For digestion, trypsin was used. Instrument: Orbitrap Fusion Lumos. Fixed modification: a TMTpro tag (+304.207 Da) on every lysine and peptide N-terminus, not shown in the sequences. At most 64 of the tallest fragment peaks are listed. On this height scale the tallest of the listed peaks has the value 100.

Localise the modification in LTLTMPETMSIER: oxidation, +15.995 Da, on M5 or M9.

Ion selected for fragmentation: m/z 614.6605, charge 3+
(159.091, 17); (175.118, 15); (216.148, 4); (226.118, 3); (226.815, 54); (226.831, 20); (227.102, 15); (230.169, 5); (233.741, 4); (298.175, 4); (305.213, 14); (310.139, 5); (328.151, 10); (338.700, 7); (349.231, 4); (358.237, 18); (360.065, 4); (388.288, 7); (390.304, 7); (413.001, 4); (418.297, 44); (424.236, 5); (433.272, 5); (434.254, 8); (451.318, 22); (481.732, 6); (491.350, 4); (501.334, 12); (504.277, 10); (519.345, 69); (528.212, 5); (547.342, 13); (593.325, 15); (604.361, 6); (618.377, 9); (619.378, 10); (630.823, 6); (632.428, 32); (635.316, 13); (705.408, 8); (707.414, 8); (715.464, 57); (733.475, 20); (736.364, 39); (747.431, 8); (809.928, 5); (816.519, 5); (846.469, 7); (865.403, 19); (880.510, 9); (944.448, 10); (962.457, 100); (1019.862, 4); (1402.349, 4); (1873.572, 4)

The site is M5, that is, LTLTM(ox)PETMSIER. The fragment evidence, y6 at 736.364, y7 at 865.403 and y8 at 962.457, agrees with M5 but not with M9.

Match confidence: 99%
Peak identities: 175.118: y1, 227.102: int. PE, 305.213: intact tag, 310.139: int. PET-18, 328.151: int. PET, 390.304: a1, 418.297: b1, 481.732: y8^2, 491.350: a2, 501.334: b2-18, 504.277: y4, 519.345: b2, 593.325: precursor-64^3, 632.428: b3, 635.316: y5, 715.464: b4-18, 733.475: b4, 736.364: y6, 865.403: y7, 880.510: b5, 944.448: y8-18, 962.457: y8